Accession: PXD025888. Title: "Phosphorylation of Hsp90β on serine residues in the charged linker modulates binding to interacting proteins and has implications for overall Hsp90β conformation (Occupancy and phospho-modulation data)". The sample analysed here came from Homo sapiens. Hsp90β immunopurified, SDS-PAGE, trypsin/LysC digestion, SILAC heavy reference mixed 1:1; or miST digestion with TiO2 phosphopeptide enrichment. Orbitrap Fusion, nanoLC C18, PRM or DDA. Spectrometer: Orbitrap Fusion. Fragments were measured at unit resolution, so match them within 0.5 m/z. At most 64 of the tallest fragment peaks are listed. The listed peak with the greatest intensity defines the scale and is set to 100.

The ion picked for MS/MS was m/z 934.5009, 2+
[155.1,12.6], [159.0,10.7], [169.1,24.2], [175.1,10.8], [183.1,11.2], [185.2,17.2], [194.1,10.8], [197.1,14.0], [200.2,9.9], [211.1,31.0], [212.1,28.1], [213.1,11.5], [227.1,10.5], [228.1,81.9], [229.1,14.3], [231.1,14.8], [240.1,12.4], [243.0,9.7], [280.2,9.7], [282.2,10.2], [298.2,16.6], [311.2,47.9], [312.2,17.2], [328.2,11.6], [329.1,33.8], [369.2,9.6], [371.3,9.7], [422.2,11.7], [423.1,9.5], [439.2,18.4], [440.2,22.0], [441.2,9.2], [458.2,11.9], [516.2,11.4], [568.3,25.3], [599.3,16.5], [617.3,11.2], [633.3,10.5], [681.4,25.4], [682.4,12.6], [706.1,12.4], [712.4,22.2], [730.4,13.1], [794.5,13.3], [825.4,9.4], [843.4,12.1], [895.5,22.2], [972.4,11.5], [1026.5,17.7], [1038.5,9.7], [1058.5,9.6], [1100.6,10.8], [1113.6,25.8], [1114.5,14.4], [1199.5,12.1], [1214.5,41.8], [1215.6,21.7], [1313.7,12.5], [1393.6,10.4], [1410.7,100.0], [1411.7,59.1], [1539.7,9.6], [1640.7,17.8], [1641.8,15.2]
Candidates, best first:
1) VQTEPVTSMTIIEQVGK(+8) (99%)
PTMs: a heavy SILAC label on K17
Elemental formula: C74[13C]6H138N18[15N]2O28S
Calculated monoisotopic mass: 1866.9852 Da
Precursor mass error: +1.1 ppm
Matched intensity: 65%
Cleavages seen: 15 of 16
From protein: Zinc finger protein 131 (ZNF131, P52739)
Protein's organism: Homo sapiens
Neutral mass: 1866.987 Da
Peak labels:
[155.1,12.6] <y1>, [159.0,10.7] <?>, [169.1,24.2] <?>, [175.1,10.8] <?>, [183.1,11.2] <?>, [185.2,17.2] <?>, [194.1,10.8] <y2-H2O>, [197.1,14.0] <?>, [200.2,9.9] <a2>, [211.1,31.0] <b2-NH3>, [212.1,28.1] <y2>, [213.1,11.5] <?>, [227.1,10.5] <?>, [228.1,81.9] <b2>, [229.1,14.3] <?>, [231.1,14.8] <?>, [240.1,12.4] <?>, [243.0,9.7] <?>, [280.2,9.7] <?>, [282.2,10.2] <?>, [298.2,16.6] <?>, [311.2,47.9] <y3>, [312.2,17.2] <?>, [328.2,11.6] <?>, [329.1,33.8] <b3>, [369.2,9.6] <?>, [371.3,9.7] <?>, [422.2,11.7] <y4-NH3>, [423.1,9.5] <?>, [439.2,18.4] <y4>, [440.2,22.0] <b4-H2O>, [441.2,9.2] <?>, [458.2,11.9] <b4>, [516.2,11.4] <?>, [568.3,25.3] <y5>, [599.3,16.5] <?>, [617.3,11.2] <?>, [633.3,10.5] <?>, [681.4,25.4] <y6>, [682.4,12.6] <y6 isotope>, [706.1,12.4] <y13^2>, [712.4,22.2] <?>, [730.4,13.1] <?>, [794.5,13.3] <y7>, [825.4,9.4] <b8-NH3>, [843.4,12.1] <?>, [895.5,22.2] <y8>, [972.4,11.5] <?>, [1026.5,17.7] <y9>, [1038.5,9.7] <?>, [1058.5,9.6] <?>, [1100.6,10.8] <?>, [1113.6,25.8] <y10>, [1114.5,14.4] <y10 isotope>, [1199.5,12.1] <?>, [1214.5,41.8] <y11>, [1215.6,21.7] <y11 isotope>, [1313.7,12.5] <y12>, [1393.6,10.4] <?>, [1410.7,100.0] <y13>, [1411.7,59.1] <y13 isotope>, [1539.7,9.6] <y14 or b14-H2O>, [1640.7,17.8] <y15>, [1641.8,15.2] <y15 isotope>